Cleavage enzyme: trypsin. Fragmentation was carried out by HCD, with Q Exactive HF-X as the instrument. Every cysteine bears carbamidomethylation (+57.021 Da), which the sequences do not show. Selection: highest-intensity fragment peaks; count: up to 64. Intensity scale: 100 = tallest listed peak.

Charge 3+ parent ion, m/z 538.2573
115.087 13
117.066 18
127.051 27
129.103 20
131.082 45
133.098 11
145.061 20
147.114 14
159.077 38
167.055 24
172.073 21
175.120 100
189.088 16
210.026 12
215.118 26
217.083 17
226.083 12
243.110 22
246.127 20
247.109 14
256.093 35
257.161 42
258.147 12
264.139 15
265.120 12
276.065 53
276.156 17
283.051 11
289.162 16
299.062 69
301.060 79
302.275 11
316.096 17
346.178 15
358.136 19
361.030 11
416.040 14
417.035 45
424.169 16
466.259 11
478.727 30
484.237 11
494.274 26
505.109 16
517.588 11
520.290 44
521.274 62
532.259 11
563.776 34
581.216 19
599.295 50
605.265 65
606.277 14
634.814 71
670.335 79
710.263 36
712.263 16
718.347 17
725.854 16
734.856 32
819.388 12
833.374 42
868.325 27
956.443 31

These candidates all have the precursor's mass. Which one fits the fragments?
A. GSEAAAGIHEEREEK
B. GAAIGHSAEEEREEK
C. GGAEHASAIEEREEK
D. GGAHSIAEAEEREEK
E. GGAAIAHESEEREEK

Which one? A, GSEAAAGIHEEREEK.

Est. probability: 99%
Labelled peaks: a2 at 117.066 | b2-H2O at 127.051 | y1-H2O at 129.103 | b2 at 145.061 | y1 at 147.114 | b3-H2O at 256.093 | y2-H2O at 258.147 | y2 at 276.156 | y7++ at 478.727 | parent-H2O+++ at 532.259 | y9++ at 563.776 | y10++ at 599.295 | y11++ at 634.814 | y12++ at 670.335 | y13-H2O++ at 725.854 | y13++ at 734.856 | y6 at 819.388 | y7 at 956.443